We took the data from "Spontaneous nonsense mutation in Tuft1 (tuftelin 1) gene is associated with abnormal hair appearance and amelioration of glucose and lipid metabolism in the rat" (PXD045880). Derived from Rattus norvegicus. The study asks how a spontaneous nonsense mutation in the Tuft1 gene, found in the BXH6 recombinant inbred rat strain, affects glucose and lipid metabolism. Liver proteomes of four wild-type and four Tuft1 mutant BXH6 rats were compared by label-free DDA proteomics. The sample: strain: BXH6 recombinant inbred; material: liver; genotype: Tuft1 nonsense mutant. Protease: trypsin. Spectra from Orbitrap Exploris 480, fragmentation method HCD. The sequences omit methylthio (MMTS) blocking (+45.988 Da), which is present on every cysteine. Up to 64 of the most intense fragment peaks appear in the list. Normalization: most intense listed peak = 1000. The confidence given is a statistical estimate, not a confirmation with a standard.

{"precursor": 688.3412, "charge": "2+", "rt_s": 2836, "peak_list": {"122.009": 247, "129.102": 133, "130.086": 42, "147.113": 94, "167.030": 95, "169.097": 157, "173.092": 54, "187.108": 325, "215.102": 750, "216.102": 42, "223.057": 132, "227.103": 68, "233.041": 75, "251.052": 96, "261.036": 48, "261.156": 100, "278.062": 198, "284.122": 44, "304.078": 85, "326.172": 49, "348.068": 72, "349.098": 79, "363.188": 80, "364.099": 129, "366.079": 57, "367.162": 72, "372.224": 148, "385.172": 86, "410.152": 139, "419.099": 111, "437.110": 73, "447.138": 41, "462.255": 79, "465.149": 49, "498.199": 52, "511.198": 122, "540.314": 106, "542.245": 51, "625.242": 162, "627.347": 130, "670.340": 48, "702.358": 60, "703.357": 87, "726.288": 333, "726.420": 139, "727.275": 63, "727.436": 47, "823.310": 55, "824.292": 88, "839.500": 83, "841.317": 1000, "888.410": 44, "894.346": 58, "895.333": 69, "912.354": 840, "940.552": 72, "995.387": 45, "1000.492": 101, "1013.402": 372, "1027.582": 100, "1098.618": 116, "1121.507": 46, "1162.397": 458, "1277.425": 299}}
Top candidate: CQASTIVSPAPGAK (99%)
Bonds covered: 9 of 13; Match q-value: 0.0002; Measured neutral mass: 1374.668 Da; Order not shown by the fragments: C1-Q2, P9-A10, P11-A13
Fragment ions:
122.009 a1
278.062 b2
372.224 y4
726.420 y8
129.102 y1-18
627.347 y7
1098.618 y12
540.314 y6
1027.582 y11
147.113 y1
839.500 y9
349.098 b3
940.552 y10
261.036 b2-17
130.086 y1-17